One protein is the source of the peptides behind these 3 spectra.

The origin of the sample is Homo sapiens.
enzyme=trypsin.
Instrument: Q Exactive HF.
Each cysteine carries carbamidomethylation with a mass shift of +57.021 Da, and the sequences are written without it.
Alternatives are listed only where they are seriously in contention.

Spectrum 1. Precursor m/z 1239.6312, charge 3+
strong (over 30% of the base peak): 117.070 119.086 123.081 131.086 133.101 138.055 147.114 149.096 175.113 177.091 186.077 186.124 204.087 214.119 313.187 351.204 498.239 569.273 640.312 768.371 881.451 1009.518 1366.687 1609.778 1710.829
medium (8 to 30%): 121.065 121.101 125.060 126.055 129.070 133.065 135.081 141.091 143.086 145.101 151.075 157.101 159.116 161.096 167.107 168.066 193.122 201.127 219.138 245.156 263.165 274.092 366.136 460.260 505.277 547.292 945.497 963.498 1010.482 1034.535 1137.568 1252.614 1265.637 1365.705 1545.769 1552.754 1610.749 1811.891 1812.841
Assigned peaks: y1 at 147.114, a2 at 186.124, b2 at 214.119, b3 at 313.187, y3 at 351.204, b4 at 460.260, y4 at 498.239, y5-64 at 505.277, b5 at 547.292, y5 at 569.273, y6 at 640.312, y7 at 768.371, y8 at 881.451, b9-18 at 945.497, b9 at 963.498, y9 at 1009.518, b10 at 1034.535, y10 at 1137.568, y11 at 1265.637, y12 at 1366.687, y15-64 at 1545.769, y14 at 1552.754, y15 at 1609.778, y16 at 1710.829, y17 at 1811.891
Possible peptides:
1. NVVFSPYGVASVLAM[+15.9949]LQLTTGGETQQQIQAAM[+15.9949]GFK 0.99

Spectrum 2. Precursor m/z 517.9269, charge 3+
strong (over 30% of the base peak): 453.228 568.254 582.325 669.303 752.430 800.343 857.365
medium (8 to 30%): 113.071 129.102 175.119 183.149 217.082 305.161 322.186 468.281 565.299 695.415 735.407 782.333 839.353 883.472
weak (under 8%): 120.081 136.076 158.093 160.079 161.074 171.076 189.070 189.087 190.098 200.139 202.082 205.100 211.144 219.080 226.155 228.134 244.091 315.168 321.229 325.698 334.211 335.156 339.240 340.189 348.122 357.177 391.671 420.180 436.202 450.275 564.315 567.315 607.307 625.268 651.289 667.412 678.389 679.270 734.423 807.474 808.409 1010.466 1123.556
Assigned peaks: imm. F at 120.081, y1-17 at 158.093, internal GM-28 at 161.074, y1 at 175.119, internal PL-28 at 183.149, internal GM at 189.070, internal TD-28 at 189.087, internal NL-28 at 200.139, internal PL at 211.144, internal TD at 217.082, b2 at 226.155, internal NL at 228.134, internal EN at 244.091, y2-17 at 305.161, b3-18 at 321.229, y2 at 322.186, y5^2 at 335.156, b3 at 339.240, internal PLE at 340.189, internal MTD at 348.122, internal LEN at 357.177, y6-18^2 at 391.671, y7-18^2 at 420.180, y3-17 at 436.202, b4-18 at 450.275, y3 at 453.228, b4 at 468.281, b5-18 at 564.315, b5-17 at 565.299, internal PLENL at 567.315, y4 at 568.254, b5 at 582.325, y5-18 at 651.289, a6 at 667.412, y5 at 669.303, b6-17 at 678.389, b6 at 695.415, b7-18 at 734.423, b7-17 at 735.407, b7 at 752.430, y6-18 at 782.333, y6 at 800.343, y7-18 at 839.353, y7 at 857.365, b8 at 883.472
Possible peptides:
1. KPLENLGMTDMFR 0.99

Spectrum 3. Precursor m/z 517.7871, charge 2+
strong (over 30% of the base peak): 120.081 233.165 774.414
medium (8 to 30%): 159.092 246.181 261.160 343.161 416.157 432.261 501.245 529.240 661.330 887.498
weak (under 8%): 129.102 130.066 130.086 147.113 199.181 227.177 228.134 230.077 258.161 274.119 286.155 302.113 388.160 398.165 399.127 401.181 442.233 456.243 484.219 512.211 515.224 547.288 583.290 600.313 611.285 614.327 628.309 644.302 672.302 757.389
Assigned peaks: imm. F at 120.081, y1-18 at 129.102, y1-17 at 130.086, y1 at 147.113, imm. W at 159.092, internal II-28 at 199.181, internal II at 227.177, internal IN at 228.134, internal ND at 230.077, a2 at 233.165, y2 at 246.181, internal WV-28 at 258.161, b2 at 261.160, internal DW-28 at 274.119, internal WV at 286.155, internal DW at 302.113, internal IND at 343.161, internal DWV at 401.181, internal NDW at 416.157, y3 at 432.261, internal IIND at 456.243, internal NDWV at 515.224, internal INDW at 529.240, y4 at 547.288, y5-17 at 644.302, y5 at 661.330, y6-17 at 757.389, y6 at 774.414, y7 at 887.498
Possible peptides:
1. FIINDWVK 0.99

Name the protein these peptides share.
Plasminogen activator inhibitor 1 (SERPINE1, P05121).

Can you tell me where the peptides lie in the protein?
NVVFSPYGVASVLAMLQLTTGGETQQQIQAAMGFK (54-88), FIINDWVK (157-164), KPLENLGMTDMFR (311-323).

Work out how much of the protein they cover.
covered=56; length=402 residues; coverage=14%